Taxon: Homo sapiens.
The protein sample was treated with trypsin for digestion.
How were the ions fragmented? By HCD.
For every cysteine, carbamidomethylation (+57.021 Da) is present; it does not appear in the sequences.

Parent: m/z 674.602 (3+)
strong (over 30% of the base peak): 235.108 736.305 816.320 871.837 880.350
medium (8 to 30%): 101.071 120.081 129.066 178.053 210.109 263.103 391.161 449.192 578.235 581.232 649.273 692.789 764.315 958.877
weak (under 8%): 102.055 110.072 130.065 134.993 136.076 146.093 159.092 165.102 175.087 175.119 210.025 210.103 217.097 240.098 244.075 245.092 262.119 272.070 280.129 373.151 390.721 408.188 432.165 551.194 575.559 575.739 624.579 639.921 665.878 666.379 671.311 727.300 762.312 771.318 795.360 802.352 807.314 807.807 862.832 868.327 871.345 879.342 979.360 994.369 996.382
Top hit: DFQCSSFRDDWECNR
Match confidence: almost certain, 99%
Also possible: -
Theoretical neutral mass: 2020.7792 Da | Explained intensity: 78% | Protein: Zinc finger protein 566 (ZNF566, Q969W8) | Location: 112-126 | Precursor neutral mass: 2020.784 Da | Stretches of unproven order: D1-F2, C13-N14
Peak annotations:
y12(2+): 816.320
a2: 235.108
y13(2+): 880.350
y11(2+): 736.305
y13-NH3(2+): 871.837
imm. Q: 101.071
imm. F: 120.081
b2: 263.103
y10(2+): 692.789
y5: 764.315
y9(2+): 649.273
y4: 578.235
y3: 449.192
b3: 391.161
imm. W: 159.092
y8(2+): 575.739
y12-NH3(2+): 807.807
y13-H2O(2+): 871.345
y6: 879.342
y1: 175.119
y7: 994.369
b2-H2O: 245.092
y12-H2O(2+): 807.314
y11-H2O(2+): 727.300
imm. E: 102.055
b3-H2O: 373.151
b4: 551.194
y3-NH3: 432.165